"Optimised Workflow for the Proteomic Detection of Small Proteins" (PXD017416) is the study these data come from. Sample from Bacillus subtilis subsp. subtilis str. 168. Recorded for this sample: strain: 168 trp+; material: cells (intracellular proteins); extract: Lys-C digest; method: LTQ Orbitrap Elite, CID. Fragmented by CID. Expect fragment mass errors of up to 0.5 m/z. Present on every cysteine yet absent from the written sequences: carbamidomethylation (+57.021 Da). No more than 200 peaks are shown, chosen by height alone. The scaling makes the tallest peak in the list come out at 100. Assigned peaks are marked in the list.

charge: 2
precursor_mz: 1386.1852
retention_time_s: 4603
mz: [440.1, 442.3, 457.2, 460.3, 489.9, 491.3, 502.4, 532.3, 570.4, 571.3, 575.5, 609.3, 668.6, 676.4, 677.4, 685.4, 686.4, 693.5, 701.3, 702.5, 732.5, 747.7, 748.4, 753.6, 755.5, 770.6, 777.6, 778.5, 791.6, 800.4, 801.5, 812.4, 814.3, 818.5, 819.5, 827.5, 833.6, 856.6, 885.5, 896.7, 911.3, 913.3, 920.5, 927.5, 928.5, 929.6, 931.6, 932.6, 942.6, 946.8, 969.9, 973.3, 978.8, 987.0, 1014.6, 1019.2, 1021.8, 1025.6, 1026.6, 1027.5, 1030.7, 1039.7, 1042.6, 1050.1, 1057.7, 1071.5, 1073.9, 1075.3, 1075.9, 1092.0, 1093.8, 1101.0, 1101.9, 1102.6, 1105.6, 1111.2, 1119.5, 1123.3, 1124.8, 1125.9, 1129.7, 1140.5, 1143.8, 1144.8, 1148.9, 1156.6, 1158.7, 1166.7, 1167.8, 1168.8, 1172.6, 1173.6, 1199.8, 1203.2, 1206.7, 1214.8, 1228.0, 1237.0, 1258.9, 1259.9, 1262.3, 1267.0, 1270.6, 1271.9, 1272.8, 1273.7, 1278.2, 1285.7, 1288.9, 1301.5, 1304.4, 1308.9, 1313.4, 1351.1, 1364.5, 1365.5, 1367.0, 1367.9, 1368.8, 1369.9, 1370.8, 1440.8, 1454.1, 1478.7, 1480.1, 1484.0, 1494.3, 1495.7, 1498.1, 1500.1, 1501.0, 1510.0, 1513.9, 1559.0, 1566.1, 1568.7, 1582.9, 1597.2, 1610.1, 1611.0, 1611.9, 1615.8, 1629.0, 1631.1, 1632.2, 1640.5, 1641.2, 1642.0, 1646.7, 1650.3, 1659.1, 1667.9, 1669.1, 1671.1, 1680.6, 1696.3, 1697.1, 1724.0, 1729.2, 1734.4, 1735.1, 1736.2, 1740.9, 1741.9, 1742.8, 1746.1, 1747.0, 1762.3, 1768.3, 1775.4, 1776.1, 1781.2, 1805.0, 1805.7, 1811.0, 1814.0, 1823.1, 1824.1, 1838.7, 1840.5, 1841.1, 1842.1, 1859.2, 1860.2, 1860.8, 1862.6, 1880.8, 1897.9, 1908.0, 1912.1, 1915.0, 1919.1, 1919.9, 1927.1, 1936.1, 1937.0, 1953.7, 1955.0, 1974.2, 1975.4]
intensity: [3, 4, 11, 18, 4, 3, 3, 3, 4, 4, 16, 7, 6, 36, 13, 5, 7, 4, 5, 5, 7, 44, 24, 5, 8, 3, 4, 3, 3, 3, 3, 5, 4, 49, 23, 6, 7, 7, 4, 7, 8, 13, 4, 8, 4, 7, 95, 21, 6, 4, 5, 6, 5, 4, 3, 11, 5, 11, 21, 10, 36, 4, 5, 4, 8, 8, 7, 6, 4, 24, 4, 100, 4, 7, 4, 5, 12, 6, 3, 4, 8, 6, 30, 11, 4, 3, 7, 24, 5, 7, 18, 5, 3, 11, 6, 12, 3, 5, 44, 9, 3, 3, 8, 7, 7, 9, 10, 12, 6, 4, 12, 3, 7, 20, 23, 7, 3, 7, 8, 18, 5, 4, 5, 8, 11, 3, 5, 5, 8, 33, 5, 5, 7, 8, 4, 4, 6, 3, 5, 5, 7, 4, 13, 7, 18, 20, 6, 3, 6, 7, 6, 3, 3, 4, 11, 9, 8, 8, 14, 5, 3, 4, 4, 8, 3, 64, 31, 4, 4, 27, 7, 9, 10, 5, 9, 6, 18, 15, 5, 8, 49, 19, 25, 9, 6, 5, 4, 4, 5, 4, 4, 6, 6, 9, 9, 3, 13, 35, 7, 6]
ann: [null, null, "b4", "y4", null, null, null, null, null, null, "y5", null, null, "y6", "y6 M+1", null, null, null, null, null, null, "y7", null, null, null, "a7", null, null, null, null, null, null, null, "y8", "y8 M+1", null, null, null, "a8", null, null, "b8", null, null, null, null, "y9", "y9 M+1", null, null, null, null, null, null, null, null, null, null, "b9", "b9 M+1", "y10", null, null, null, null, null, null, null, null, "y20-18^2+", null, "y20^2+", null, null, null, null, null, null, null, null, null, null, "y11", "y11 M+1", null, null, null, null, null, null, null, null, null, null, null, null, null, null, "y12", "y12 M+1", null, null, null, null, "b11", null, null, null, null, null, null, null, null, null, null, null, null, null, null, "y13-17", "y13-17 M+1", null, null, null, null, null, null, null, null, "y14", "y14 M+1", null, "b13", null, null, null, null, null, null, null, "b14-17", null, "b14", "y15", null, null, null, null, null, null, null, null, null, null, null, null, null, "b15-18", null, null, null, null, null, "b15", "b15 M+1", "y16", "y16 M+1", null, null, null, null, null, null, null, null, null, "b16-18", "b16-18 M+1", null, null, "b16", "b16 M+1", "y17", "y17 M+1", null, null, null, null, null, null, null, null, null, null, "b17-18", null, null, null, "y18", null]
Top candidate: EEVVDPEDIDMLQDLVLAATN(deam)EALK
Match probability: 95%
Molecular formula: C119H195N27O46S | Explained intensity: 48% | Backbone bonds with an ion: 16 of 24 | Protein match: Nucleoid-associated protein YaaK (yaaK, P24281) | Position in protein: 60-84 | Protein's organism: Bacillus subtilis | Order not shown by the fragments: E1-V4, P6-E7, L12-Q13, E22-K25